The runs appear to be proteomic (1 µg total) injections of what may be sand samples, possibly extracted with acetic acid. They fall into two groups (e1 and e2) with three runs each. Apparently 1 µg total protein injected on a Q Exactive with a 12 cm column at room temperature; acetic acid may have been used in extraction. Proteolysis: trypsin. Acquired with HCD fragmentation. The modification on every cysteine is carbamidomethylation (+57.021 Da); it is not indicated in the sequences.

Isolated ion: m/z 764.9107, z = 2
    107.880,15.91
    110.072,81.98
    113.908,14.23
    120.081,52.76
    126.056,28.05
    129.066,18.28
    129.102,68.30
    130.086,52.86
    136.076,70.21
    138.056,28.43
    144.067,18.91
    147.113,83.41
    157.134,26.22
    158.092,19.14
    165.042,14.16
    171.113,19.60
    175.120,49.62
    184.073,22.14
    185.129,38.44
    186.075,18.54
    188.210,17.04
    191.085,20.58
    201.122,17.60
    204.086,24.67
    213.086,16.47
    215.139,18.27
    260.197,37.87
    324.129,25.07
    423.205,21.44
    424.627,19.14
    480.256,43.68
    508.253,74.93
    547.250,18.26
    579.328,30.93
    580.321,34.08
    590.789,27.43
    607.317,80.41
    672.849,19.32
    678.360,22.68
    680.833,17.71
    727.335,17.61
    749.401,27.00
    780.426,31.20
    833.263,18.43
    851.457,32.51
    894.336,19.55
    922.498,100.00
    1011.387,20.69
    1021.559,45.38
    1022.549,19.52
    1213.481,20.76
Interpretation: LAADHVAAGSFGTAIK
Estimated probability: 90%
Precursor error: +1.5 ppm
Cleavages seen: 7 of 15
Measured neutral mass: 1527.807 Da
Order not fixed by the main ion series: L1-A2, A3-H5, G9-A14
Fragment ions: 110.072 -> immonium H | 120.081 -> immonium F | 129.066 -> int AG | 129.102 -> y1-18 | 130.086 -> y1-17 | 147.113 -> y1 | 157.134 -> a2 | 171.113 -> int VA | 185.129 -> b2 | 260.197 -> y2 | 324.129 -> int ADH | 480.256 -> a5 | 508.253 -> b5 | 579.328 -> a6 | 590.789 -> b13-18^2 | 607.317 -> b6 | 672.849 -> y14^2 | 678.360 -> b7 | 749.401 -> b8 | 780.426 -> y8 | 851.457 -> y9 | 922.498 -> y10 | 1021.559 -> y11